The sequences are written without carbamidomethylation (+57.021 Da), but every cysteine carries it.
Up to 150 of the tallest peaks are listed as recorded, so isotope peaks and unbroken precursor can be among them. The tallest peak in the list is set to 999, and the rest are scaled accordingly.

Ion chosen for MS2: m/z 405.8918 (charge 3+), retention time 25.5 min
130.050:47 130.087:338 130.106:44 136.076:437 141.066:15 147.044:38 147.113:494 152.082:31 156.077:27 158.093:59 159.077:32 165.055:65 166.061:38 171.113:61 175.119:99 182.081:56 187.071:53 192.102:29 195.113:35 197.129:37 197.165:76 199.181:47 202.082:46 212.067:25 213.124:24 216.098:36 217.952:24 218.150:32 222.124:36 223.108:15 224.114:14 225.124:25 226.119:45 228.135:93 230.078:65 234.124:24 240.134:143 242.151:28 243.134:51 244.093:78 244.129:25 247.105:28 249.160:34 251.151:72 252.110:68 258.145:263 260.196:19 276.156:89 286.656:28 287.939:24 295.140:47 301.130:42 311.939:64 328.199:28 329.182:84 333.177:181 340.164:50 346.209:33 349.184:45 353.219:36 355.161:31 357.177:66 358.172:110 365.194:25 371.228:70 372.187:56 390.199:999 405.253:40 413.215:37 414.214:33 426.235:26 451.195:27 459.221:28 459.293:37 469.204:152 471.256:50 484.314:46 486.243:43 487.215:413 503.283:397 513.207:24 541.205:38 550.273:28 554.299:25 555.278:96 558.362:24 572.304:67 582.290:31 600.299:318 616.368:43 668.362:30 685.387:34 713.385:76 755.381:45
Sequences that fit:
  KNEDLLNEIK, 0.99
Chemical formula: C52H90N14O19 | Calculated monoisotopic mass: 1214.6507 Da | Precursor mass error: +2.4 ppm | Share of listed intensity explained: 34% | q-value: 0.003 | Protein match: Coiled-coil serine rich protein 2 (CCSER2, F7DKB6) | Residues: 716-725 | Protein's organism: Equus caballus | Observed mass: 1214.654 Da | Stretches of unproven order: K1-E3, N7-E8
What each peak is: y1-NH3 (130.087); y1 (147.113); b2-NH3 (226.119); y2 (260.196); b3-NH3 (355.161); LNE internal (357.177); y3-H2O (371.228); b3 (372.187); a4 (459.221); b4-H2O (469.204); b4 (487.215); y4 (503.283); a5 (572.304); b5-H2O (582.290); b5 (600.299); y5 (616.368); a6 (685.387); b6 (713.385)

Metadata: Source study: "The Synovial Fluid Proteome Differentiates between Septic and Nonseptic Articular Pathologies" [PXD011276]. Sample from Equus caballus. Synovial fluid treated with hyaluronidase, low-abundance proteins enriched with ProteoMiner beads, on-bead trypsin digestion with RapiGest; nano-LC C18 2 h gradient, Q Exactive HF positive DDA top12 HCD; Progenesis QI label-free quantification. Experimental condition: material: synovial fluid; health: osteochondrosis; extract: ProteoMiner low-abundance protein enrichment, on-bead tryptic digest. Digestion of the proteins employed trypsin.